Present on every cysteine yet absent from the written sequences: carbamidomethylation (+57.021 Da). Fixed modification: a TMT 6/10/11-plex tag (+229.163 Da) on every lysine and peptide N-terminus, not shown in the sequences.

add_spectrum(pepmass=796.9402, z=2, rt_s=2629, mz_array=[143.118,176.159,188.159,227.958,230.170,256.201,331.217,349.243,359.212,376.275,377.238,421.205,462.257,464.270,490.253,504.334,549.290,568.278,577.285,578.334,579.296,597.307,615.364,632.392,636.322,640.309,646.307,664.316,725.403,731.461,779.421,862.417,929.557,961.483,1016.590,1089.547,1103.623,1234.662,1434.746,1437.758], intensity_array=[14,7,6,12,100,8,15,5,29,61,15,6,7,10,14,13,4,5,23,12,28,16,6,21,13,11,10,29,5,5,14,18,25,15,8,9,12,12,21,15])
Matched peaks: 376.275 = y1 +K | 504.334 = y2 +Q | 632.392 = y3 +Q | 731.461 = y4 +V | 929.557 = y6 +PT | 1016.590 = y7 +S | 1103.623 = y8 +S | 1234.662 = y9 +M | 359.212 = b1 +E | 490.253 = b2 +M | 577.285 = b3 +S | 664.316 = b4 +S | 862.417 = b6 +PT | 961.483 = b7 +V | 1089.547 = b8 +Q | 615.364 = y3-NH3 | 646.307 = b4-H2O | 331.217 = a1 | 462.257 = a2 | 549.290 = a3 | 636.322 = a4 | 230.170 = whole tag
What it could be:
- EMSSPTVQQK | 0.99
Calculated monoisotopic mass: 1591.8645 Da; Error: +0.8 ppm; Intensity explained: 68%; Cleavages seen: 8 of 9; Neutral mass: 1591.866 Da; Order not shown by the fragments: P5-T6

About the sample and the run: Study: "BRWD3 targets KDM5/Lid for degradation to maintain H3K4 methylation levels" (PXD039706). Biological source: Drosophila melanogaster. Sample details: material: embryos; time: 18-24 h after egg laying; extract: anti-HA immunoprecipitation; mixed conditions: BRWD3-HA IP and Oregon-R control IP, 3 replicates each. The digestion used trypsin. How were the spectra acquired? On Orbitrap Fusion, using HCD.